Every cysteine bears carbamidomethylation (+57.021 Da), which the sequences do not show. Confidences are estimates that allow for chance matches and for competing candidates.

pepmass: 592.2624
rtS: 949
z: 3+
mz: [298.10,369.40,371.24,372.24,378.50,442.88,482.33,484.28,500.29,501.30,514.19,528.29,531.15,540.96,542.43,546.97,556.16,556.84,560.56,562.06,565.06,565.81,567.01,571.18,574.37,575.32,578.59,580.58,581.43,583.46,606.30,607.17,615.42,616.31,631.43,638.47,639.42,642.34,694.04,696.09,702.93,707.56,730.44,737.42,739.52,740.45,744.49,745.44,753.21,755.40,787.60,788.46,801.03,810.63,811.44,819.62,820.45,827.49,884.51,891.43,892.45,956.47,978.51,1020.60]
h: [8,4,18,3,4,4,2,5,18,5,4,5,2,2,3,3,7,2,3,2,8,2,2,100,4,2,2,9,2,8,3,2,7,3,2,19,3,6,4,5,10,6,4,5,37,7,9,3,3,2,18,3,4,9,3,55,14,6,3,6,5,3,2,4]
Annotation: 371.24 (y3 +PVR), 500.29 (y4 +E), 615.42 (y5 +D), 744.49 (y6 +E), 891.43 (y7 +M[Oxidation]), 1020.60 (y8 +E), 631.43 (y10^2 +KI), 739.52 (y12^2 +SE), 819.62 (y13^2 +C), 298.10 (b2 +HC), 514.19 (b4 +SE), 642.34 (b5 +K), 755.40 (b6 +I), 884.51 (b7 +E), 442.88 (b7^2), 580.58 (b9^2 +M[Oxidation]E), 638.47 (b10^2 +D), 702.93 (b11^2 +E), 482.33 (y4-H2O), 810.63 (y13-H2O^2), 737.42 (b6-H2O), 372.24 (y3 13C), 501.30 (y4 13C), 616.31 (y5 13C), 745.44 (y6 13C)
Suggested sequence: HCSEKIEM[Oxidation]EDEPVR (99%)
Modifications: oxidation on M8 | Theoretical neutral mass: 1773.7662 Da | Precursor mass error: -0.5 ppm | Bond coverage: 10 of 13 | Source protein: Phosphate acyltransferase (plsX, A6QGC9) | Location: 54-67 | Observed mass: 1773.765 Da | Residues whose order the peaks leave open: S3-E4, P12-R14

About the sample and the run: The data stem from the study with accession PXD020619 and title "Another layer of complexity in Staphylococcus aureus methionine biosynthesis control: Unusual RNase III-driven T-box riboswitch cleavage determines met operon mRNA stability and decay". Taxonomy: Staphylococcus aureus subsp. aureus str. Newman. Conditions of this sample: strain: Newman; material: cells; medium: chemically defined medium without methionine; treatment: methionine addition after methionine deprivation; dose: 10 mM methionine; time: 60 min after methionine addition; method: Orbitrap Elite, label-free. Digestion was done with trypsin. Dissociation method: CID. Expect fragment mass errors of up to 0.5 m/z.